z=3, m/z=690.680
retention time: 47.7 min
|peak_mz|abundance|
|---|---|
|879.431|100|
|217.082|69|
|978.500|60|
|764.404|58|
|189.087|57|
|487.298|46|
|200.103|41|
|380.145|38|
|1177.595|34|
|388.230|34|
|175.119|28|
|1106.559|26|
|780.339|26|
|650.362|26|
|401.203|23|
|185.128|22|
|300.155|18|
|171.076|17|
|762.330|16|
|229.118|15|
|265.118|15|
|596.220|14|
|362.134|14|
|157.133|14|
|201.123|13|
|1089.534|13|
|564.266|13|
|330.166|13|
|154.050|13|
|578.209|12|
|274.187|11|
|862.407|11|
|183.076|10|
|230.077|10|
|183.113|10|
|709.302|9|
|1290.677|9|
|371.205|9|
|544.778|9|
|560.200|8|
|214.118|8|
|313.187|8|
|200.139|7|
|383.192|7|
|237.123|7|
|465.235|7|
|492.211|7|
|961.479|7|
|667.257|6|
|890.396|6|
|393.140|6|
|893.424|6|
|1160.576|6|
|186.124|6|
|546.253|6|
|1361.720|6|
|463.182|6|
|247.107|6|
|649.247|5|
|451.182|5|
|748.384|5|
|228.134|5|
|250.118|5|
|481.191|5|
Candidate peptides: {"SEYTDIAIAQVDNYVNVR": 0.99}
Formula: C90H140N24O32
Calculated monoisotopic mass: 2069.0065 Da
Backbone bonds with an ion: 16 of 17
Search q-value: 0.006
Taxon: Roseburia intestinalis
Observed mass: 2069.018 Da
Peptide ends: one end was not made by the enzyme
Order taken from the database: S1-E2
Peaks accounted for:
m/z 157.133: int IA-CO
m/z 175.119: y(1)
m/z 185.128: int IA
m/z 186.124: int VN-CO
m/z 189.087: a(2)
m/z 200.103: int AQ
m/z 200.139: int QV-CO
m/z 201.123: int DI-CO
m/z 214.118: int VN
m/z 217.082: b(2)
m/z 228.134: int QV
m/z 229.118: int DI
m/z 230.077: int DN
m/z 237.123: int YT-CO
m/z 247.107: int YT-H2O
m/z 265.118: int YT
m/z 274.187: y(2)
m/z 300.155: int DIA
m/z 313.187: int IAQ
m/z 330.166: int TDI
m/z 362.134: b(3)-H2O
m/z 371.205: y(3)-NH3
m/z 380.145: b(3)
m/z 388.230: y(3)
m/z 393.140: int DNY
m/z 401.203: int TDIA
m/z 463.182: b(4)-H2O
m/z 481.191: b(4)
m/z 487.298: y(4)
m/z 492.211: int VDNY
m/z 544.778: y(9)-H2O++
m/z 578.209: b(5)-H2O
m/z 596.220: b(5)
m/z 650.362: y(5)
m/z 709.302: b(6)
m/z 762.330: b(7)-H2O
m/z 764.404: y(6)
m/z 780.339: b(7)
m/z 862.407: y(7)-NH3
m/z 879.431: y(7)
m/z 893.424: b(8)
m/z 961.479: y(8)-NH3
m/z 978.500: y(8)
m/z 1089.534: y(9)-NH3
m/z 1106.559: y(9)
m/z 1160.576: y(10)-NH3
m/z 1177.595: y(10)
m/z 1290.677: y(11)
m/z 1361.720: y(12)

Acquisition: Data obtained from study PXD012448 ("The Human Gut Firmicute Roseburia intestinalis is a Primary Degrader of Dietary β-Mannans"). The sample was sourced from Roseburia intestinalis L1-82. Experimental condition: strain: L1-82; genome: PRJNA30005; medium: YCFA with 0.5% acetylated galactoglucomannan; time: mid-exponential phase. Digestion: trypsin. The instrument in this experiment was Q Exactive; ions were fragmented by HCD.